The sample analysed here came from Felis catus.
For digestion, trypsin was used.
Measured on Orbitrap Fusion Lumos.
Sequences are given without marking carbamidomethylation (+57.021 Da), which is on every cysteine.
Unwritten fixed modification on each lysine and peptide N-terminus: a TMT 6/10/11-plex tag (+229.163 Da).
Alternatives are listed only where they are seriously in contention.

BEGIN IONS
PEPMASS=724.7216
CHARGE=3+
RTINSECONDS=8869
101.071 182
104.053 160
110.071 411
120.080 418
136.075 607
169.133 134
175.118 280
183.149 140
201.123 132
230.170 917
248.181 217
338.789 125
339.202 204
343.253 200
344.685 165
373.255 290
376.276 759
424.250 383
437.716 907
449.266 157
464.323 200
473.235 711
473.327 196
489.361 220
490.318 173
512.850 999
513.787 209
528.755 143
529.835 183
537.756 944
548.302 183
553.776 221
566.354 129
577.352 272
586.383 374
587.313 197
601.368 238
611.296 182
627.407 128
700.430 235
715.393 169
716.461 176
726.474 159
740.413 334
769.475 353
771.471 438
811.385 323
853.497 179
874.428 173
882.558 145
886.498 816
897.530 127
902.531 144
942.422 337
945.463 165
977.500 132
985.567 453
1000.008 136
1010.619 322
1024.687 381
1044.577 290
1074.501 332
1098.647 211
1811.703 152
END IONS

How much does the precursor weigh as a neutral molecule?
Take the m/z, subtract 1.00728, multiply what remains by 3, and you get 2171.143 Da.

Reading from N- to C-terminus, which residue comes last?
R = arginine.

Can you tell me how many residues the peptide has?
Peptide length = 18 residues.

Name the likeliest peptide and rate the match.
{"GHYTEGAELVDAVLDVVR": "very high"}

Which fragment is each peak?
175.118 = y1+; 373.255 = y3+; 601.368 = y5+; 700.430 = y6+; 771.471 = y7+; 886.498 = y8+; 985.567 = y9+; 1098.647 = y10+; 424.250 = b2+; 587.313 = b3+; 344.685 = b4++; 874.428 = b6+; 437.716 = b6++; 945.463 = b7+; 473.235 = b7++; 1074.501 = b8+; 537.756 = b8++; 528.755 = b8-H2O++; 110.071 = immonium H; 136.075 = immonium Y; 230.170 = tag ion

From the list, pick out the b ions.
b2, b3, b4, b6, b7 and b8.

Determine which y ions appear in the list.
y1, y3, y5, y6, y7, y8, y9 and y10.

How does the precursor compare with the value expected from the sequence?
Theoretical m/z 724.7215; mass error +0.2 ppm.